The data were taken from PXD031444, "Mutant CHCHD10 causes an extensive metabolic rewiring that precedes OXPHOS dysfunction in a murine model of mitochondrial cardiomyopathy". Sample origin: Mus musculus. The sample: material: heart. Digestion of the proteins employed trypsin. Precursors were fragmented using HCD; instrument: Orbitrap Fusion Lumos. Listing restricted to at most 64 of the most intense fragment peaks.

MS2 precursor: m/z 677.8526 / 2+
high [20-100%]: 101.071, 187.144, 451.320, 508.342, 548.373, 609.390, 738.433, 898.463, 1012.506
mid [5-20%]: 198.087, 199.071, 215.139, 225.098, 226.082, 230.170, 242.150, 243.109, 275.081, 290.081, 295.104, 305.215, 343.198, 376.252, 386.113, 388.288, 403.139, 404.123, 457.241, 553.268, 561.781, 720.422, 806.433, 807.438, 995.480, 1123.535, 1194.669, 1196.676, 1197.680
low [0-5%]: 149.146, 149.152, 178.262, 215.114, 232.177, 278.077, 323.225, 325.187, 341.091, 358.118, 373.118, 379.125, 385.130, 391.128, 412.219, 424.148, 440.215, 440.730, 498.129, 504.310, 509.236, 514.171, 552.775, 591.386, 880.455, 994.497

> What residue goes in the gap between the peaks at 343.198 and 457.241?
A residue mass of 114.043, that of asparagine (N), matches the observed gap of 114.043.

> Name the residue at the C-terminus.
K, that is, lysine.

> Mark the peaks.
451.320 [y1], 508.342 [y2], 609.390 [y3], 738.433 [y4], 898.463 [y5], 1012.506 [y6], 215.139 [b2], 343.198 [b3], 457.241 [b4], 720.422 [y4-H2O], 880.455 [y5-H2O], 440.730 [y5-H2O++], 994.497 [y6-H2O], 995.480 [y6-NH3], 1123.535 [y7-NH3], 561.781 [y7-H2O++], 325.187 [b3-H2O], 440.215 [b4-NH3], 187.144 [a2], 215.114 [int(QN-CO)], 242.150 [int(LQ)], 243.109 [int(QN)], 275.081 [int(NC[+57.0215])], 290.081 [int(C[+57.0215]E)], 373.118 [int(C[+57.0215]ET-H2O)], 386.113 [int(NC[+57.0215]E-H2O)], 391.128 [int(C[+57.0215]ET)], 403.139 [int(QNC[+57.0215])], 404.123 [int(NC[+57.0215]E)], 101.071 [imm. Q], 305.215 [tag ion]

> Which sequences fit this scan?
TLQNC[+57.0215]ETGK[+304.2071]
ID confidence: 0.99

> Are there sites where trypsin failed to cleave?
Missed sites: 0.

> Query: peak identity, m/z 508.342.
The ion y2 gives the peak at m/z 508.342; it corresponds to the last 2 residues (GK), charge 1+.